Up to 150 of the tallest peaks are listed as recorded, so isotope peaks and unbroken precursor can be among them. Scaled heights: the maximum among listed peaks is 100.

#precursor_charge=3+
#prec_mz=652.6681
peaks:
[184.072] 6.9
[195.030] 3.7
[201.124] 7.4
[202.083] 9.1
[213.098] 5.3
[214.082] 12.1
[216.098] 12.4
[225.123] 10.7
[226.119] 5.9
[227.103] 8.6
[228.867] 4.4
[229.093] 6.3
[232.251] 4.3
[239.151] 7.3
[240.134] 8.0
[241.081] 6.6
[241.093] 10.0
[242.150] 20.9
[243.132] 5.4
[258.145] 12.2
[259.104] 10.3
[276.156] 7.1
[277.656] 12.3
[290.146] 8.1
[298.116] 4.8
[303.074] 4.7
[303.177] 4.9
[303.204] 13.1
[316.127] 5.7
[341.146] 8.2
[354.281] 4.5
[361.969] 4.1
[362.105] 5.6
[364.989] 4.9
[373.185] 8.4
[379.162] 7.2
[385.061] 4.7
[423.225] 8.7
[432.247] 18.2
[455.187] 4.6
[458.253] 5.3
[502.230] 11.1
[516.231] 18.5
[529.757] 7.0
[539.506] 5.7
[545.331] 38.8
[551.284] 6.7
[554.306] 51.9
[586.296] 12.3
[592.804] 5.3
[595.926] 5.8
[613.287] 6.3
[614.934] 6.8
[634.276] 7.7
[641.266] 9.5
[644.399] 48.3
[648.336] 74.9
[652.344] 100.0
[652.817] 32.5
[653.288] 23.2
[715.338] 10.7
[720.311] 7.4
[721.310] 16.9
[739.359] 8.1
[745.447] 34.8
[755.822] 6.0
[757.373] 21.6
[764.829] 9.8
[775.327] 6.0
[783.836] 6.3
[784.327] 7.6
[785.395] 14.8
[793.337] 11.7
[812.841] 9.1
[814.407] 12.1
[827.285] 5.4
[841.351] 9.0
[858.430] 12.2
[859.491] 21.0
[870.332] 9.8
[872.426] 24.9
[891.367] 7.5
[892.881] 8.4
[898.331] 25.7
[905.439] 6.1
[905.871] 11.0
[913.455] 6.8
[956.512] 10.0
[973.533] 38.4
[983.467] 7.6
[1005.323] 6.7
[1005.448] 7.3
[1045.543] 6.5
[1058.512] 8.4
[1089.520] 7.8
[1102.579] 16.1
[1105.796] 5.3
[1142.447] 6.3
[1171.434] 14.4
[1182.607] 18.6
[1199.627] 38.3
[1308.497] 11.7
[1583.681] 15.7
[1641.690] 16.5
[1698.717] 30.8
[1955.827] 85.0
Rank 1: IQKEEEPENNTVIEGVK, 0.99
Share of listed intensity explained: 28% | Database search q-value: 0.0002 | Protein: SWI/SNF complex subunit SWI3 (SWI3, P32591) | Position in protein: 166-182 | Precursor neutral mass: 1954.982 Da | Order not shown by the fragments: I1-Q2, K3-E6, G15-V16
Labelled peaks:
b2-NH3: 225.12
b2: 242.15
y3: 303.20
internal PEN: 341.15
y4: 432.25
internal PENN: 455.19
internal KEEE: 516.23
y5: 545.33
y6: 644.40
b6-H2O: 739.36
y7: 745.45
b6: 757.37
y8: 859.49
b16(2+): 905.44
y16-NH3(2+): 913.46
y9-NH3: 956.51
y9: 973.53
b8: 983.47
y10: 1102.58
y11-NH3: 1182.61
y11: 1199.63

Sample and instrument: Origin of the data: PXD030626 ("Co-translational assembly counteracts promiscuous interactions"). Sample organism: Saccharomyces cerevisiae. The sample: material: affinity pull-down eluate. The digesting enzyme was trypsin. Measured on Orbitrap Fusion Lumos. These are deconvoluted peaks, so an ion of higher charge, the precursor included, can appear at its 1+ m/z.